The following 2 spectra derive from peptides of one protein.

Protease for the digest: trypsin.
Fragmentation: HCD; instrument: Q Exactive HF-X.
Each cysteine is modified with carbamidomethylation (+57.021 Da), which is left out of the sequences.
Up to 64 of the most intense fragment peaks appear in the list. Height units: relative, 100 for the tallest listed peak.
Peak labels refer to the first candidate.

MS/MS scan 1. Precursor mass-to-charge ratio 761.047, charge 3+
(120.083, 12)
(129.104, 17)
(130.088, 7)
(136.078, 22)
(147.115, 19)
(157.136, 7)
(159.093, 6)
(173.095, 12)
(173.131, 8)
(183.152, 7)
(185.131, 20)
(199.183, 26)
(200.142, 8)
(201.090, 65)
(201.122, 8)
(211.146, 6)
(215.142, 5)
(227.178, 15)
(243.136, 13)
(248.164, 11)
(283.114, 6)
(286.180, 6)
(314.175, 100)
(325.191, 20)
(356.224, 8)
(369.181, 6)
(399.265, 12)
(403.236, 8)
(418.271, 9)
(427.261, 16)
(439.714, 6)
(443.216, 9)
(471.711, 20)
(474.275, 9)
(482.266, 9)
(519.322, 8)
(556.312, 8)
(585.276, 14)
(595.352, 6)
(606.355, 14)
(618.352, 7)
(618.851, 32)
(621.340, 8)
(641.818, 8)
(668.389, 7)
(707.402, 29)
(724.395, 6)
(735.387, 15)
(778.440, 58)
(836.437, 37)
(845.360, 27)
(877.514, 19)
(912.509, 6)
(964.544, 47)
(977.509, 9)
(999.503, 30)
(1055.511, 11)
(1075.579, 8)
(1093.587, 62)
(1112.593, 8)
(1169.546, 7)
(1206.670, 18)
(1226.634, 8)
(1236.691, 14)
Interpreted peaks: 147.115 [y1 +K]; 403.236 [y4 +NAA]; 474.275 [y5 +A]; 621.340 [y6 +F]; 735.387 [y7 +N]; 836.437 [y8 +T]; 999.503 [y9 +Y]; 1112.593 [y10 +L]; 1226.634 [y11 +N]; 845.360 [b6]; 471.711 [b7++ +P]; 1169.546 [b9 +LN]; 585.276 [b9++]; 641.818 [b10++ +L]; 129.104 [y1-H2O]; 130.088 [y1-NH3]; 200.142 [y2-H2O]; 977.509 [y17-NH3++]; 283.114 [a2]; 325.191 [internal-PLN]; 120.083 [imm. F]; 136.078 [imm. Y]
Assignment: M[+15.9949]YNKYEPLNLYTNFANAAK (firm)
Likely also present: AELIESVATSTGLTK [z=2] - 201.090 [b2]; 248.164 [y2]; 314.175 [b3]; 418.271 [y4]; 427.261 [b4]; 519.322 [y5]; 606.355 [y6]; 707.402 [y7]; 778.440 [y8]; 877.514 [y9]; 964.544 [y10]; 1093.587 [y11]; 1206.670 [y12]

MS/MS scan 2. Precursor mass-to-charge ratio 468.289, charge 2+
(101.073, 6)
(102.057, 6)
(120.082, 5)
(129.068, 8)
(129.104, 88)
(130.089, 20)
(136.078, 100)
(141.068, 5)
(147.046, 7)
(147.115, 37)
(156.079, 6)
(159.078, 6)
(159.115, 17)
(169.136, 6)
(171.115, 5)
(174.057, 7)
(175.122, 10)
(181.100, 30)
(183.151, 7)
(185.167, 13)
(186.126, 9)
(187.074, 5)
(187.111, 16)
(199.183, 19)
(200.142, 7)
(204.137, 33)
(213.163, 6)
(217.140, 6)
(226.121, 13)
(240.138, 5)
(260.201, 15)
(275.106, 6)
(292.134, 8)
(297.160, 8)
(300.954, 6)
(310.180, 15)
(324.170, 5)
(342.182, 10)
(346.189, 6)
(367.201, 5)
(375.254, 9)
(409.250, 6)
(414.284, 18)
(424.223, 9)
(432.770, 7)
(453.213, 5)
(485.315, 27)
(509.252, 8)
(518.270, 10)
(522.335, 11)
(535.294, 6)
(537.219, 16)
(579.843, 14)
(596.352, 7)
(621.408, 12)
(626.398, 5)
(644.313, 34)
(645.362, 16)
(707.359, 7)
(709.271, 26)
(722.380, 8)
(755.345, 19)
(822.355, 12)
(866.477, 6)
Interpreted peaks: 147.115 [y1 +K]; 310.180 [y2 +Y]; 409.250 [y3 +V]; 522.335 [y4 +I]; 621.408 [y5 +V]; 375.254 [y6++ +K]; 432.770 [y7++ +D]; 187.074 [b2 +AD]; 626.398 [b6]; 129.104 [y1-H2O]; 130.089 [y1-NH3]; 297.160 [b3-H2O]; 159.078 [a2]; 136.078 [imm. Y]
Assignment: ADKVIVYK (firm)

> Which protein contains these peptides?
Acyl-CoA synthetase (RAK27_14900, A0AAW9JZ88, Carnobacterium maltaromaticum).

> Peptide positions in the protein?
MYNKYEPLNLYTNFANAAK (1-19), ADKVIVYK (66-73).

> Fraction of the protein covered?
That is 27 of 506 residues, so 5%.